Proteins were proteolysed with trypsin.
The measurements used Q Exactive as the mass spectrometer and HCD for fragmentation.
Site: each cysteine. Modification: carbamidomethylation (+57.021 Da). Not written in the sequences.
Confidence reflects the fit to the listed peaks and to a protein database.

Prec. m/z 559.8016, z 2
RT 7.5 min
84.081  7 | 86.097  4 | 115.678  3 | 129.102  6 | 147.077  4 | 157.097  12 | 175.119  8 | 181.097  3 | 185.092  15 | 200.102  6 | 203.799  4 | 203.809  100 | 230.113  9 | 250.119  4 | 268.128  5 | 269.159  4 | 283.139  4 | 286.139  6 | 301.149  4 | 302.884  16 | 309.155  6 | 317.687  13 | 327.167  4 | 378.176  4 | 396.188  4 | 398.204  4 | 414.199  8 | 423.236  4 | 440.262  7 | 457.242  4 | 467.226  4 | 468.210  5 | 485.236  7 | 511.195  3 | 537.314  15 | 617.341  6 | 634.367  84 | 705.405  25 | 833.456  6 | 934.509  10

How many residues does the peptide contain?
11 amino acid residues.

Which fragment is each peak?
a2 = 157.097, y1 = 175.119, b2 = 185.092, internal-QA = 200.102, internal-TQ = 230.113, b3-H2O = 268.128, y5²⁺ = 269.159, internal-TQA-H2O = 283.139, b3 = 286.139, internal-TQA = 301.149, internal-PTQ-H2O = 309.155, y6²⁺ = 317.687, internal-PTQ = 327.167, b4-H2O = 396.188, internal-PTQA = 398.204, b4 = 414.199, y4-NH3 = 423.236, y4 = 440.262, a5 = 457.242, b5-H2O = 467.226, b5-NH3 = 468.210, b5 = 485.236, y5 = 537.314, y6-NH3 = 617.341, y6 = 634.367, y7 = 705.405, y8 = 833.456, y9 = 934.509

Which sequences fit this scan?
  SPTQAPPPPAR (near certain, 99%)

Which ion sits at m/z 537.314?
Peak m/z 537.314 -> y5: the last 5 residues (PPPAR), charge 1+.

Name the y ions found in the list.
y1, y4, y5, y6, y7, y8 and y9.

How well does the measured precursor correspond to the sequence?
The deviation from the calculated m/z of 559.8013 is +0.6 ppm.

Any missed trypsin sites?
The peptide contains none.